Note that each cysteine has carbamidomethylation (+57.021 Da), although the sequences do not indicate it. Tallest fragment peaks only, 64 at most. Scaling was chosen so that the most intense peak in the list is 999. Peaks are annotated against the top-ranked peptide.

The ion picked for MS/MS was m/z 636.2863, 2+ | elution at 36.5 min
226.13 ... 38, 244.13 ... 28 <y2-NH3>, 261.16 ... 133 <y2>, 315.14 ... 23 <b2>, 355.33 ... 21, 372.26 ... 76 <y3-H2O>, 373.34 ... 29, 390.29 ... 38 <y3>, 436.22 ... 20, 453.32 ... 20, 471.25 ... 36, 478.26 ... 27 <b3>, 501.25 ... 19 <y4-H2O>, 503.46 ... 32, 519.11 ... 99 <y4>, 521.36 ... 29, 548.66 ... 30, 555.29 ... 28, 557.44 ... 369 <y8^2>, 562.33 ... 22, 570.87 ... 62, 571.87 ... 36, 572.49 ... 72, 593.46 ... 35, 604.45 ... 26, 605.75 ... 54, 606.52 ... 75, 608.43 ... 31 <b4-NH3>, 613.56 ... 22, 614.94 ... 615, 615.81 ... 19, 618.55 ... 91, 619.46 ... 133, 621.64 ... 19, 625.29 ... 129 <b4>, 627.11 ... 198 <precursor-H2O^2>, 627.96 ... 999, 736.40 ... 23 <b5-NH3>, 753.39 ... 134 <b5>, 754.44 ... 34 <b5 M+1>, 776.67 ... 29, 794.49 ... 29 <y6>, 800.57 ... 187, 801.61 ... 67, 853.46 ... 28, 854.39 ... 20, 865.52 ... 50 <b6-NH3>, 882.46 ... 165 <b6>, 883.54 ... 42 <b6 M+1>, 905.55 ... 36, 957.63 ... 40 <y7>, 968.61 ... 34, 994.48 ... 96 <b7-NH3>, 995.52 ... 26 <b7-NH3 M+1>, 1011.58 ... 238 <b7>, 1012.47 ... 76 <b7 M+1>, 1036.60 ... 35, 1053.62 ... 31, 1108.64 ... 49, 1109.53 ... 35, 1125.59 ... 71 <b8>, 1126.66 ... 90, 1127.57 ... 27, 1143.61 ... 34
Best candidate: (carb)-DRYFQEENK
Assignment confidence: probable, 85%
Other possibilities: n/a
Matched intensity: 40%
Backbone bonds with an ion: 8 of 8
Measured neutral mass: 1270.558 Da
Order not fixed by the main ion series: none

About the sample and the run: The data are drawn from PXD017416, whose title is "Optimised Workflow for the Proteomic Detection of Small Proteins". Origin (species): Bacillus subtilis subsp. subtilis str. 168. The digestion used trypsin. Spectra were acquired by CID fragmentation. Fragment masses are of low resolution, good to about 0.5 m/z.